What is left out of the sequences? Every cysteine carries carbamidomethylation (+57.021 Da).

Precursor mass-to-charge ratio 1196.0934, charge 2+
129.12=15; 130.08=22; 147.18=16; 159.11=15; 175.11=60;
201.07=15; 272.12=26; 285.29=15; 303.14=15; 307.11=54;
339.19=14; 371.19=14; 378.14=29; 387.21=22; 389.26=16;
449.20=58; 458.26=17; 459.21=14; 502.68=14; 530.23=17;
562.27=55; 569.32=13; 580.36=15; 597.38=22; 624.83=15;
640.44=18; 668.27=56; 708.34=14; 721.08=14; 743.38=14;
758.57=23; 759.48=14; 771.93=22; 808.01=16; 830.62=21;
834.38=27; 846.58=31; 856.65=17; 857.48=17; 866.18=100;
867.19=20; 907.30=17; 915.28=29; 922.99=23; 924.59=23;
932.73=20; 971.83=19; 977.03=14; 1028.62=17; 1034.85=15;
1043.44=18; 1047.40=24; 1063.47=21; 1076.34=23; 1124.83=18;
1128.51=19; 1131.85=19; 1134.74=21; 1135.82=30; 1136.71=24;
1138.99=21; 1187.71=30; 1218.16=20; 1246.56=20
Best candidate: TREPLAPYGSSSPAMNAVIAACK
Confidence in the match: 0.99
Modifications: only the fixed ones | Formula: C102H167N29O33S2 | Intensity explained: 38% | Bond coverage: 11 of 22 | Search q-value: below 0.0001 | Residues whose order the peaks leave open: T1-E3, P4-L5, P7-S12, P13-M15, N16-A17
Matched peaks: 866.18 (b17 2+), 449.20 (y4), 668.27 (b6), 562.27 (y5), 307.11 (y2), 846.58 (y8), 378.14 (y3), 130.08 (y1-NH3), 597.38 (b5), 387.21 (b3), 1246.56 (b12), 1128.51 (y11-NH3), 640.44 (a6), 147.18 (y1), 580.36 (b5-NH3 or b11 2+), 129.12 (y1-H2O), 569.32 (a5)

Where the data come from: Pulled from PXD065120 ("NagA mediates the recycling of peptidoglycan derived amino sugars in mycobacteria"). The sample comes from Mycolicibacterium smegmatis. Recorded for this sample: material: whole cells; medium: Middlebrook 7H9; time: mid-exponential phase (OD600 0.8); genotype: nagA deletion mutant. Protease: trypsin. Instrument = Orbitrap Fusion. The fragment scans are low resolution (about ±0.5 m/z).